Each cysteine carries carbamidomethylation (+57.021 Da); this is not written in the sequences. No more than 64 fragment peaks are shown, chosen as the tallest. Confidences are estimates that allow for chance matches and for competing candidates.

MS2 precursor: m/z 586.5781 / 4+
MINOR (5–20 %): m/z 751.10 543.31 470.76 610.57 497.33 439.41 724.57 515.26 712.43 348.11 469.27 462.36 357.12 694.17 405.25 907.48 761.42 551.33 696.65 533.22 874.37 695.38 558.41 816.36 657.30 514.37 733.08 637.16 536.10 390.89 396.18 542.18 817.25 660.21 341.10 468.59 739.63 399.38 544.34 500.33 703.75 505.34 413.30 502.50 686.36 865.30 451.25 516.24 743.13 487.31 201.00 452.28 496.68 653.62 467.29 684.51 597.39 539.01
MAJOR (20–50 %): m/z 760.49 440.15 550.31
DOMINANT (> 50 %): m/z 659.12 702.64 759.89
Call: KKVLQDLDSPALKSYNPKAVE - near certain
Formula: C105H175N27O33
Calculated monoisotopic mass: 2342.2846 Da
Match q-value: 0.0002
Protein match: Valine--tRNA ligase (vas2, O75005)
Position in protein: 83-103
Organism: Schizosaccharomyces pombe
Order not shown by the fragments: V3-L4, A11-K13, S14-Y15, P17-E21
Fragment matches:
b7^2+: 413.30
b4-H2O: 451.25
b4: 469.27
b8^2+: 470.76
b9^2+: 514.37
y5: 543.31
y5 isotope: 544.34
b5: 597.39
y11^2+: 610.57
y6: 657.30
y12^2+: 659.12
y19^3+: 696.65
y13^2+: 702.64
b6: 712.43
y14^2+: 759.89
y15^2+: 816.36
y16^2+: 874.37
y8: 907.48

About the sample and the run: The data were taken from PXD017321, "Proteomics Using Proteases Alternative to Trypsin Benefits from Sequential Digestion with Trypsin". The sample analysed here came from Schizosaccharomyces pombe OY26. Sample conditions: strain: oy26; material: whole cell lysate; extract: in-gel digest with GluC. Digestion enzyme: Glu-C. Which instrument and fragmentation? LTQ Orbitrap Elite and CID. Fragment masses are of low resolution, good to about 0.5 m/z.